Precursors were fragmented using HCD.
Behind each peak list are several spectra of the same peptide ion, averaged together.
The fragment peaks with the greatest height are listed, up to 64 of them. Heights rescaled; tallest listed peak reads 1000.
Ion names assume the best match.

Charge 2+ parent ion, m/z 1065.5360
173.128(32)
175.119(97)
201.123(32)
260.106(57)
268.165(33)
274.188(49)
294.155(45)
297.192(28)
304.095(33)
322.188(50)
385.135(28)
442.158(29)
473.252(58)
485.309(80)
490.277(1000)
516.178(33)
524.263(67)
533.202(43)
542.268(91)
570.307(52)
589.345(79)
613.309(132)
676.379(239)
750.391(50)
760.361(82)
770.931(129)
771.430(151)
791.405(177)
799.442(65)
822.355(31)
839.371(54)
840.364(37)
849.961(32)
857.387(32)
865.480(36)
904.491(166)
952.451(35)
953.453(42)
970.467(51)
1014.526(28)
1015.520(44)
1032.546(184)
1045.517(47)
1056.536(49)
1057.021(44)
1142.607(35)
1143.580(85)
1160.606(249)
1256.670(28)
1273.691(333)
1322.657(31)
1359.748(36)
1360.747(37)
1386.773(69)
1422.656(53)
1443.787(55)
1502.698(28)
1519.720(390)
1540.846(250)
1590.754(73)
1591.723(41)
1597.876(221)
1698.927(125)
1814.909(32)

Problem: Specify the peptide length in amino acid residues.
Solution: 20 residues in total.

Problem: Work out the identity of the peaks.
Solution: 175.119 = y1 +R | 322.188 = y2 +F | 490.277 = y4 +PA | 589.345 = y5 +V | 676.379 = y6 +S | 791.405 = y7 +D | 904.491 = y8 +L | 1032.546 = y9 +Q | 1160.606 = y10 +Q | 1273.691 = y11 +L | 1386.773 = y12 +L | 1443.787 = y13 +G | 1540.846 = y14 +P | 770.931 = y14(2+) | 1597.876 = y15 +G | 799.442 = y15(2+) | 1698.927 = y16 +T | 849.961 = y16(2+) | 304.095 = b3 +GDM | 533.202 = b5 +QT | 857.387 = b9 | 970.467 = b10 +L | 473.252 = y4-17 | 1014.526 = y9-18 | 1015.520 = y9-17 | 1142.607 = y10-18 | 1143.580 = y10-17 | 1256.670 = y11-17 | 516.178 = b5-17 | 839.371 = b9-18 | 840.364 = b9-17 | 952.451 = b10-18 | 1056.536 = prec-18(2+) | 1057.021 = prec-17(2+) | 260.106 = int. MQ | 268.165 = int. PGL | 771.430 = y14(2+) M+1 | 953.453 = b10-18 M+1

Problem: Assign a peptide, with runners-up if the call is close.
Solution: GDMQTGPGLLQQLDSVPAFR [99%]

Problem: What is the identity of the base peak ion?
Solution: For m/z 490.277, the assignment is y4: the last 4 residues (PAFR), charge 1+.

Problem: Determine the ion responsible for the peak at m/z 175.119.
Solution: It is y1 at m/z 175.119: the last residue (R), charge 1+.